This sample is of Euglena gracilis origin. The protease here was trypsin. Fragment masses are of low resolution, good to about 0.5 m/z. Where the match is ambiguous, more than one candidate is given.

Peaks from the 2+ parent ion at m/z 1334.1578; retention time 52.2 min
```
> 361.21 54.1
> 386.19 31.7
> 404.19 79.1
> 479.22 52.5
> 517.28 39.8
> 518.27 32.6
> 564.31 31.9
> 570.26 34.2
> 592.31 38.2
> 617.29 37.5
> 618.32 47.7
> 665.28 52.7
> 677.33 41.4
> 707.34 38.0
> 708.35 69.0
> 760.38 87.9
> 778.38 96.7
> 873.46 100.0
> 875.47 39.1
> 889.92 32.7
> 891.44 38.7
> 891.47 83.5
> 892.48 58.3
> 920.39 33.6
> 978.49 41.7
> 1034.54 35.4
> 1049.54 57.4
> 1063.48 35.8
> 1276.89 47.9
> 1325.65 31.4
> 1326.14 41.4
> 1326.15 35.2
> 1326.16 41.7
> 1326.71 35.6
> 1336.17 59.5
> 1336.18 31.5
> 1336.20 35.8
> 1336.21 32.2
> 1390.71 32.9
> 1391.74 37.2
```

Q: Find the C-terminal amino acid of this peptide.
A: It is lysine (K).

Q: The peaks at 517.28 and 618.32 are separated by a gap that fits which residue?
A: The spacing comes out at 101.04. That corresponds to threonine (T), residue mass 101.05.

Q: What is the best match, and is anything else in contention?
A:
1) LTYTLDAISADLNVGGDGSWTIQEK (confidence 0.99)

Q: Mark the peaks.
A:
m/z 404.19: y3
m/z 517.28: y4
m/z 618.32: y5
m/z 1063.48: y9
m/z 1390.71: y13
m/z 479.22: b4
m/z 592.31: b5
m/z 707.34: b6
m/z 778.38: b7
m/z 978.49: b9
m/z 1049.54: b10
m/z 1391.74: b13
m/z 760.38: b7-H2O
m/z 873.46: b8-H2O
m/z 891.44: y7 or b8

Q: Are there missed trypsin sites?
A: Missed sites: 0.

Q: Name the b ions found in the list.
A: b4, b5, b6, b7, b9, b10 and b13.